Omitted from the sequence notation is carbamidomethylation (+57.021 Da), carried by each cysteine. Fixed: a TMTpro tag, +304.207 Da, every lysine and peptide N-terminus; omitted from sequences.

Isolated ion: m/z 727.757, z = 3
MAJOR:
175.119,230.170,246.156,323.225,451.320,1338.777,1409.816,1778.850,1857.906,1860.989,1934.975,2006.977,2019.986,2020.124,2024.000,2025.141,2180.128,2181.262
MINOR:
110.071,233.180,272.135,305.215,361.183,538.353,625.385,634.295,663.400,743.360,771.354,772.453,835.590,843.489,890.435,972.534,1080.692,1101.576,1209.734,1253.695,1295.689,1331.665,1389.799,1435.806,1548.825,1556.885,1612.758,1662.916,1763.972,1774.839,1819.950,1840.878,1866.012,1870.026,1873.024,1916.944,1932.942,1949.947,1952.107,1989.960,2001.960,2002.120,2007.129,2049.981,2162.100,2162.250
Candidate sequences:
1. IKTEEEAFSSK (prob. 99%)
Modifications: only the fixed ones
Chemical formula: C79[13C]21H164N16[15N]6O30
Share of listed intensity explained: 18%
Bond coverage: 9 of 10
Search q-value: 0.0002
Source protein: DCN1-like protein (Dcun1d4, A0A8I6A381)
Species: Rattus norvegicus
Order taken from the database: T3-E4
Peaks accounted for: cleaved tag at 305.22, y1 at 451.32, y2 at 538.35, y3 at 625.39, y4 at 772.45, y5 at 843.49, y6 at 972.53, b4 at 1080.69, y7 at 1101.58, b5 at 1209.73, y9 at 1331.67, b6 at 1338.78, b7 at 1409.82, b8 at 1556.89, y10 at 1763.97, precursor at 2181.26

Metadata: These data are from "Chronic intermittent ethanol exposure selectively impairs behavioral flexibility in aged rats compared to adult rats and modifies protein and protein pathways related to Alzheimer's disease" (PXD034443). Origin (species): Rattus norvegicus. Sample conditions: material: hippocampus; time: young adult (8 weeks old at start); tmt mix: ethanol gavage and water gavage rats; fraction: 5. Proteolysis: trypsin. Acquisition was done on Q Exactive HF.